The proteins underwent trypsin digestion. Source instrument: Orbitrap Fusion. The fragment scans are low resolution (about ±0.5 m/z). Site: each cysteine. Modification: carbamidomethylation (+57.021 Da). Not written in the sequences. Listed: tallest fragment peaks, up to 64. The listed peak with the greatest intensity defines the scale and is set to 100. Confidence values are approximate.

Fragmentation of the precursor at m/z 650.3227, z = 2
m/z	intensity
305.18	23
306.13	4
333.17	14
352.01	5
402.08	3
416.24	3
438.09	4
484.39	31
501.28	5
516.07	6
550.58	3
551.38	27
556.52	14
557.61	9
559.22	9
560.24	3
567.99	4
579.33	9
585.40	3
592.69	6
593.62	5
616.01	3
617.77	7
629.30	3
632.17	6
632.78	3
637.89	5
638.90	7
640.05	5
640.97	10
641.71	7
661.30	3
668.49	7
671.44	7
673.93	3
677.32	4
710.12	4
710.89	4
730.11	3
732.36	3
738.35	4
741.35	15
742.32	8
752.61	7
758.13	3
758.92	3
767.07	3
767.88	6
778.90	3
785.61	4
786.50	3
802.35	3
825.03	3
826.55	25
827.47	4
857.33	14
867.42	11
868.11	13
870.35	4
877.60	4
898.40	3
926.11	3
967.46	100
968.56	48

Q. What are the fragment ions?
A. y6 = 741.35, y8 +PE = 967.46, y8++ = 484.39, b4 = 333.17, b6 +PE = 559.22, b9 +PEI = 898.40, a4 = 305.18, b6 13C = 560.24, y6 13C = 742.32, y8 13C = 968.56

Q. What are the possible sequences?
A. AGGFPEPEIVHF
Posterior probability: 99%

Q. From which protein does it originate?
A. NAD-dependent epimerase/dehydratase domain-containing protein (KP509_11G048000, A0A8T2TU57), residues 311 to 322.

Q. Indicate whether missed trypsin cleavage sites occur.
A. No, none.

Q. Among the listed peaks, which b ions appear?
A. b4, b6 and b9.

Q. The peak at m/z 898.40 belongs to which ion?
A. The identity of the m/z 898.40 peak is b9: the first 9 residues (AGGFPEPEI), charge 1+.